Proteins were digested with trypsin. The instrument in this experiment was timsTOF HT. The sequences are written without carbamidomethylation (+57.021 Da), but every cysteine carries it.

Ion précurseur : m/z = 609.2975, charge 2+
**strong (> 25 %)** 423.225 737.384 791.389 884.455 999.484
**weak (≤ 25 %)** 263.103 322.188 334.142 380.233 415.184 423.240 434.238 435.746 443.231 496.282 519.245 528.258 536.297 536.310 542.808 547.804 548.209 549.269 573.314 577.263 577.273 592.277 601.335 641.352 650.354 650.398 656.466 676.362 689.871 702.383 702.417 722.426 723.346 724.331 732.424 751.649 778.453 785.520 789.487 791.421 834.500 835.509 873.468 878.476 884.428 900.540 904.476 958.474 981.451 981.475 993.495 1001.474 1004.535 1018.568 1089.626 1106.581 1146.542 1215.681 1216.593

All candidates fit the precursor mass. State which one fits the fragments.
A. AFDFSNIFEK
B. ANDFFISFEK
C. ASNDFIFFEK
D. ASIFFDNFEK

Choose A, AFDFSNIFEK. Matching b and y ions: 8 for A, 2 for B, 2 for C and 2 for D.

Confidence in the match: 0.99
Annotation: 423.225: y3+, 536.310: y4+, 650.354: y5+, 737.384: y6+, 884.455: y7+, 999.484: y8+, 1146.542: y9+, 334.142: b3+, 981.475: y8-H2O+, 263.103: int. FD